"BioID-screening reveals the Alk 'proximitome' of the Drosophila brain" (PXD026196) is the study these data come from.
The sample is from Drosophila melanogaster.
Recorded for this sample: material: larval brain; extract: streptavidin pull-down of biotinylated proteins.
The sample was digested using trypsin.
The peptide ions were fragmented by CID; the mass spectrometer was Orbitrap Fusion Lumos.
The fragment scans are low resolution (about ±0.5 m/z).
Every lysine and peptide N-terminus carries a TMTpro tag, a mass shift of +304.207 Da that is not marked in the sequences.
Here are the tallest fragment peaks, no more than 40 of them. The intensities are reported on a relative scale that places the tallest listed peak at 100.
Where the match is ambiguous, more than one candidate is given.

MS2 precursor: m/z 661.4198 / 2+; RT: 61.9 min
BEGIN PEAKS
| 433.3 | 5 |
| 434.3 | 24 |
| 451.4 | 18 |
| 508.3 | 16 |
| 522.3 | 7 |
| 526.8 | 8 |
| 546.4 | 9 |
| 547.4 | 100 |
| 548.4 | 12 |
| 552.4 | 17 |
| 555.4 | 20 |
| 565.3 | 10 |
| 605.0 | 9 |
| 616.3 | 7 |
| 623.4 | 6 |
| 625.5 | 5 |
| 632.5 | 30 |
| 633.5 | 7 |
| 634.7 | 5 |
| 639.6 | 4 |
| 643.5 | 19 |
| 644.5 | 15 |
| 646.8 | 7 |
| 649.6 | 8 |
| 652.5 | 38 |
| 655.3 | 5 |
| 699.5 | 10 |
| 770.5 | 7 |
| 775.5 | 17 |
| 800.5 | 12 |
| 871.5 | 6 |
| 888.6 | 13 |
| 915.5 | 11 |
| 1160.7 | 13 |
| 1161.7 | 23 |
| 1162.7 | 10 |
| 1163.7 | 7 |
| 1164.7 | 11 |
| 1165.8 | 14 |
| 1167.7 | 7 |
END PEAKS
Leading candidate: ELIPGGK [fairly confident, 95%]
Monoisotopic mass: 1320.8262 Da; Error: -0.9 ppm; Bonds covered: 5 of 6; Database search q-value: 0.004; Stretches of unproven order: I3-P4
Annotation: 433.3 -> y1-H2O | 434.3 -> b1 | 451.4 -> y1 | 508.3 -> y2 | 547.4 -> b2 | 565.3 -> y3 | 632.5 -> a3 | 643.5 -> b3-NH3 | 652.5 -> prec-H2O(2+) | 775.5 -> y5 | 871.5 -> b6 | 888.6 -> y6